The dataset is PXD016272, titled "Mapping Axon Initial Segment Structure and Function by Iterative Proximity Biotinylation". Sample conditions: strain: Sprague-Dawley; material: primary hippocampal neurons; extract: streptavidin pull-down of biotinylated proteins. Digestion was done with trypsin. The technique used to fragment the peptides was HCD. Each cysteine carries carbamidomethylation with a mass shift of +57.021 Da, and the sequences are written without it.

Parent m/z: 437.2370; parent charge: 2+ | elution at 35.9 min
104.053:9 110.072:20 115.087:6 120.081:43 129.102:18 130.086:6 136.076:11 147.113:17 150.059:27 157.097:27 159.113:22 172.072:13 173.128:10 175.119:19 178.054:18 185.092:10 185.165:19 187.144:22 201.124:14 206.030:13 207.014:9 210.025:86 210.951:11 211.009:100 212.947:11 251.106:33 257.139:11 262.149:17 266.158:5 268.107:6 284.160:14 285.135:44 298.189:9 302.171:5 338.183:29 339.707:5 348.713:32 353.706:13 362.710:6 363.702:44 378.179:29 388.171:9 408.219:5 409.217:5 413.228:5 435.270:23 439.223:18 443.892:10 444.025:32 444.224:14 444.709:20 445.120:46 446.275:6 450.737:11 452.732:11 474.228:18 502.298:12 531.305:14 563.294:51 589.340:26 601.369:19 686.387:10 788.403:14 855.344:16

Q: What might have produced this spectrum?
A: FHKPITM [95%]

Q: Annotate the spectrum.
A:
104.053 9 immonium M
110.072 20 immonium H
115.087 6 none
120.081 43 immonium F
129.102 18 none
130.086 6 none
136.076 11 none
147.113 17 none
150.059 27 y1
157.097 27 none
159.113 22 none
172.072 13 none
173.128 10 none
175.119 19 none
178.054 18 none
185.092 10 none
185.165 19 none
187.144 22 none
201.124 14 none
206.030 13 none
207.014 9 none
210.025 86 none
210.951 11 none
211.009 100 none
212.947 11 none
251.106 33 y2
257.139 11 a2
262.149 17 none
266.158 5 none
268.107 6 none
284.160 14 none
285.135 44 b2
298.189 9 none
302.171 5 none
338.183 29 none
339.707 5 none
348.713 32 none
353.706 13 b6-H2O^2
362.710 6 b6^2
363.702 44 y6^2
378.179 29 none
388.171 9 none
408.219 5 none
409.217 5 none
413.228 5 b3
435.270 23 none
439.223 18 none
443.892 10 none
444.025 32 none
444.224 14 none
444.709 20 none
445.120 46 none
446.275 6 none
450.737 11 none
452.732 11 none
474.228 18 none
502.298 12 none
531.305 14 none
563.294 51 none
589.340 26 y5
601.369 19 none
686.387 10 none
788.403 14 none
855.344 16 none